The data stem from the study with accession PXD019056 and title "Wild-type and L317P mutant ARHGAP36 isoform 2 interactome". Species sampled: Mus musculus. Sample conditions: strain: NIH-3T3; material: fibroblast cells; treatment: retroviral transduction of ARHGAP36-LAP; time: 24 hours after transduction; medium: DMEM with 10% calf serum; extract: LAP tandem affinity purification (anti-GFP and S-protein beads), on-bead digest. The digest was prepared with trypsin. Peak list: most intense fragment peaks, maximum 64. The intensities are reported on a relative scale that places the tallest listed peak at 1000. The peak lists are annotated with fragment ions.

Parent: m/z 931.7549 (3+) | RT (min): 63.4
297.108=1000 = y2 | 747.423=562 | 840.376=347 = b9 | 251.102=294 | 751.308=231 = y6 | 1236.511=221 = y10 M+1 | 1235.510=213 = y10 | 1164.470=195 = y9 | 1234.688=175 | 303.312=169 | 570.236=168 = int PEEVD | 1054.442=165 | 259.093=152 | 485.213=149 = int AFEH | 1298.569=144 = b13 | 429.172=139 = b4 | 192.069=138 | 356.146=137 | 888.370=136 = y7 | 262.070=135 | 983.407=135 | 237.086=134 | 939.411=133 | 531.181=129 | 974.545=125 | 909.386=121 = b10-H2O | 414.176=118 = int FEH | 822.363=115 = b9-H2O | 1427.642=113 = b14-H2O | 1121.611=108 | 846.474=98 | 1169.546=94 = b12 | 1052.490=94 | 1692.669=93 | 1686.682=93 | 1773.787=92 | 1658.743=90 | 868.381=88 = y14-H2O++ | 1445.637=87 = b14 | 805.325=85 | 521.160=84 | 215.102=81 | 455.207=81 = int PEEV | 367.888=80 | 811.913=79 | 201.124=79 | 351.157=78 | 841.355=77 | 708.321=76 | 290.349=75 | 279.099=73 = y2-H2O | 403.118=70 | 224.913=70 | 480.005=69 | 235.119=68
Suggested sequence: ANQDSGPGLSLEEFIAFEHPEEVDY 90%
PTMs: none; Chemical formula: C124H177N29O45; Monoisotopic mass: 2792.2453 Da; Error: -0.9 ppm; Explained intensity: 47%; Bond coverage: 10 of 24; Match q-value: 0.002; Measured neutral mass: 2792.243 Da; Cleavage: one end was not made by the enzyme; Residues the ladder does not order: A1-D4, S5-L9, S10-E12, F17-E18, P20-V23, D24-Y25